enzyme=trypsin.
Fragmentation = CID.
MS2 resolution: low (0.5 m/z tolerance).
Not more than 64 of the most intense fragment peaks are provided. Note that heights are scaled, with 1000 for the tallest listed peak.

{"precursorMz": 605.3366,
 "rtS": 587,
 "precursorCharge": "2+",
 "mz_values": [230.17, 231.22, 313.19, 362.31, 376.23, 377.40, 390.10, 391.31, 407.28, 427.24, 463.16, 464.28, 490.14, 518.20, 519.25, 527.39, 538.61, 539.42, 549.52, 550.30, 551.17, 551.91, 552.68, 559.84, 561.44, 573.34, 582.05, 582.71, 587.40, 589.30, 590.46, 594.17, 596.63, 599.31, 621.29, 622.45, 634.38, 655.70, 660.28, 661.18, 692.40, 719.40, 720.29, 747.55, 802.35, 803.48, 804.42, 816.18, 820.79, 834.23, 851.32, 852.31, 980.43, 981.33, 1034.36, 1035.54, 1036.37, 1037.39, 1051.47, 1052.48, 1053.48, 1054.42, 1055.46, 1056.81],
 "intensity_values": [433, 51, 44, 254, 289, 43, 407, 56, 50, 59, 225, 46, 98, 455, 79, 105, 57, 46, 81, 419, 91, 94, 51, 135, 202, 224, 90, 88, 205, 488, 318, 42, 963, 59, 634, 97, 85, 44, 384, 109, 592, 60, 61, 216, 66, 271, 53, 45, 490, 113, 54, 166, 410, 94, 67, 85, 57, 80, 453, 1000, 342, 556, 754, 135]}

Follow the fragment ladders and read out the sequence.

The precursor ion at m/z 605.3366 carries charge 2+, so its neutral mass is 1208.659 Da.

For the y series, read from the C-terminus and start from water plus a proton (19.018):
y1 376.23: +357.21 = K(+229.16)
y2 463.16: +86.93 = S
y3 550.30: +87.14 = S
y4 621.29: +70.99 = A
y5 692.40: +71.11 = A
MH+ - last y ion: 517.27 = maybe C(+57.02) + Q, after taking off the terminal +229.16; order not shown

Reading from the N-terminal end, the b series starts at a proton (1.007):
b1 390.10: +389.09 = C(+57.02) with the terminal +229.16
b2 518.20: +128.10 = Q
b3 589.30: +71.10 = A
b4 660.28: +70.98 = A
b6 834.23: +173.95 = perhaps S + S
From the end of the b ladder to the whole peptide (MH+, less water): 357.43 = K(+229.16)

Match = [TMT6plex]-C[Carbamidomethyl]QAASSK[TMT6plex], mass (calc.) = 1208.659 Da.

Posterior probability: 0.99
Peaks accounted for: 362.31 [a1], 376.23 [y1], 377.40 [y1 M+1], 390.10 [b1], 463.16 [y2], 464.28 [y2 M+1], 490.14 [a2], 518.20 [b2], 519.25 [b2 M+1], 550.30 [y3], 551.17 [y3 M+1], 589.30 [b3], 596.63 [precursor-H2O²⁺], 621.29 [y4], 622.45 [y4 M+1], 660.28 [b4], 661.18 [b4 M+1], 692.40 [y5], 719.40 [a5], 802.35 [y6-H2O], 803.48 [y6-NH3], 804.42 [y6-NH3 M+1], 834.23 [b6]